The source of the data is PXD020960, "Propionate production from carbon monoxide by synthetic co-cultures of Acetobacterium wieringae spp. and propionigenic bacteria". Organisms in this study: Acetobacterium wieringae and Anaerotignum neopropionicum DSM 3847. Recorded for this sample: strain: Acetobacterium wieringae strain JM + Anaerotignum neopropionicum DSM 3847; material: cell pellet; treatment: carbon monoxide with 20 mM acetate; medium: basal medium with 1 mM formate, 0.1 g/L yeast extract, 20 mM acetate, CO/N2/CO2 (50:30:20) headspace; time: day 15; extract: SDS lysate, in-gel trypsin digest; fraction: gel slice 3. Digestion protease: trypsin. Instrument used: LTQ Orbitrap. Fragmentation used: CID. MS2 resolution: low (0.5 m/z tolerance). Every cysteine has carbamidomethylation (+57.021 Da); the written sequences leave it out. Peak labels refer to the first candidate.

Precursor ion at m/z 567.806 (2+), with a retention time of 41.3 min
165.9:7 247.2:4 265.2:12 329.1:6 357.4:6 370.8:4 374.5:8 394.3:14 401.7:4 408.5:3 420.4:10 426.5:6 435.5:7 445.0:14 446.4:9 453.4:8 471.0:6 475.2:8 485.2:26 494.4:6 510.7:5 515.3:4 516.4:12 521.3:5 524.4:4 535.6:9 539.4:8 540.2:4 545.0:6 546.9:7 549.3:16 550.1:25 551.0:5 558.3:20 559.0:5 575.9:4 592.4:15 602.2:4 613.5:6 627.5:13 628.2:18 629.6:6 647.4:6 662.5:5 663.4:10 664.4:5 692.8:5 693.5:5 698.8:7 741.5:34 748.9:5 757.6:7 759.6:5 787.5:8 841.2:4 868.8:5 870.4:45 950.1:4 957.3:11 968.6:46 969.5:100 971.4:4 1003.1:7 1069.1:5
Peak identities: 969.5 = b9; 870.4 = b8; 741.5 = b7; 485.2 = b9^2; 628.2 = b6; 394.3 = y3; 265.2 = y2; 165.9 = y1; 247.2 = y2-H2O; 602.2 = y5-H2O; 515.3 = b5
Proposed sequence: KADAELIEVF
Confidence: 0.98
Modified residues: none
Intensity explained: 38%
Bond coverage: 5 of 9
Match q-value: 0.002
From protein: FeoA domain-containing protein (ACWI_18360, A0A1F2PI59)
Residues: 64-73
Species: Acetobacterium wieringae
Observed mass: 1133.597 Da
Residues the ladder does not order: K1-E5